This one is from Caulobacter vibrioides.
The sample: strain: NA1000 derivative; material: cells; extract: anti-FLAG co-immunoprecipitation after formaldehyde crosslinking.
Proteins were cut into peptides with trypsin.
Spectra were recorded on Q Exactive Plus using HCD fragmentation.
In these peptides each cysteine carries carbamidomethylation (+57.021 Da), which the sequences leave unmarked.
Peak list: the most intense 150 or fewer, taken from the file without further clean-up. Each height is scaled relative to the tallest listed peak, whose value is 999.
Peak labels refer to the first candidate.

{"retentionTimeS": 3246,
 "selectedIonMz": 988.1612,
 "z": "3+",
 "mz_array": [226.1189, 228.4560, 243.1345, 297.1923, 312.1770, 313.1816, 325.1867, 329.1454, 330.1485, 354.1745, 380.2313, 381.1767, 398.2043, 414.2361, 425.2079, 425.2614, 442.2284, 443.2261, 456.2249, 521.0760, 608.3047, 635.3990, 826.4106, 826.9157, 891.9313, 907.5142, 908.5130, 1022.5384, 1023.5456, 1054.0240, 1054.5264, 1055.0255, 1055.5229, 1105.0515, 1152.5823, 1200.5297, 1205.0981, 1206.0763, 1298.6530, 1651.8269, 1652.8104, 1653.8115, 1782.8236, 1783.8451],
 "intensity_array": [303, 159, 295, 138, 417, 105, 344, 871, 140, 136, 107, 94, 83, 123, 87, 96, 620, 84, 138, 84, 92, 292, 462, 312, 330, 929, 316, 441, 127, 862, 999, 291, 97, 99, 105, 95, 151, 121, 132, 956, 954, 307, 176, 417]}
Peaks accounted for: y2 +HR 312.1770, y3 +I 425.2614, y5 +PL 635.3990, y8 +SAN 907.5142, y9 +N[Deamidated] 1022.5384, y11 +FE 1298.6530, y14 +PQQ 1651.8269, y14^2 826.4106, y15^2 +M 891.9313, y19^2 1054.0240, b3 +AQE 329.1454, b4 +L 442.2284, b4-NH3 425.2079, a4 414.2361, PQ internal 226.1189, EL internal 243.1345, NPL internal 325.1867, PQQ internal 354.1745, VMPQ internal 456.2249, y2+i 313.1816, b3+i 330.1485, y14^2+i 826.9157, y8+i 908.5130, y9+i 1023.5456, y19^2+i 1054.5264, y19^2+2i 1055.0255, y19^2+3i 1055.5229
Putative peptide: AQELIEATPGAVMPQQFEN[Deamidated]SANPLIHR
Confidence: 0.85
Mods: deamidation on N19; Calculated monoisotopic mass: 2961.4655 Da; Precursor mass error: -1.2 ppm; Explained intensity: 76%; Bond coverage: 11 of 26; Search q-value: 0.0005; From protein: cysteine synthase (CCNA_03740, A0A0H3CE62); Species: Caulobacter vibrioides; Observed mass: 2961.462 Da; Order not shown by the fragments: A1-E3, I5-T8, P9-V12, P14-Q16, F17-E18, S20-N22, P23-L24, H26-R27